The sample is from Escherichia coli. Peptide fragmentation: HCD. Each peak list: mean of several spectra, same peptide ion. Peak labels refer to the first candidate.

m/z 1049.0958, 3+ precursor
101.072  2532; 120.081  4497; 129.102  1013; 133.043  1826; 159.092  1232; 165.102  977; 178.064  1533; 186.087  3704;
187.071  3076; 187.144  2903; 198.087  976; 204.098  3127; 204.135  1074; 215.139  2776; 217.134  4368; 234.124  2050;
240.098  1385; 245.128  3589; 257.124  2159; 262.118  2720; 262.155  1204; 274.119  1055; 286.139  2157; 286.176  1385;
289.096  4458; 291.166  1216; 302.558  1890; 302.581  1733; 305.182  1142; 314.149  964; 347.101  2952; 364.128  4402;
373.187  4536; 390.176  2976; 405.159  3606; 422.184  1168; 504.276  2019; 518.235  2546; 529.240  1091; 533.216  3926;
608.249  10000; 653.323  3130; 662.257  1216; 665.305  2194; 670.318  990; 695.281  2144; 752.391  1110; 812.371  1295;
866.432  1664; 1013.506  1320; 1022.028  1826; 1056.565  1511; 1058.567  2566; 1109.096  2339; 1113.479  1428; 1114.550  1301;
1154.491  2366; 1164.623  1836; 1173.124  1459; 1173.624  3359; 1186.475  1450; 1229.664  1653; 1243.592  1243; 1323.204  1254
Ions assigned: 204.098 is y2, 364.128 is y3, 608.249 is y5, 695.281 is y6, 1154.491 is y10, 262.118 is b2, 390.176 is b3, 518.235 is b4, 665.305 is b5, 812.371 is b6, 1186.475 is b10, 186.087 is y2-H2O, 187.071 is y2-NH3, 347.101 is y3-NH3, 234.124 is a2, 373.187 is internal-PFQ, 405.159 is internal-PFC(+57.02), 533.216 is internal-PFC(+57.02)Q, 662.257 is internal-PFC(+57.02)QE, 101.072 is imm(Q), 120.081 is imm(F), 133.043 is imm(C(cam))
Peptide matches:
* NFQQFFGDDSPFC(+57.02)QEGSPFQSSPFC(+57.02)QG 0.90
Modified residues: carbamidomethylation on C13 and carbamidomethylation on C25
Theoretical neutral mass: 3144.2654 Da
Explained intensity: 48%
Cleavages seen: 11 of 26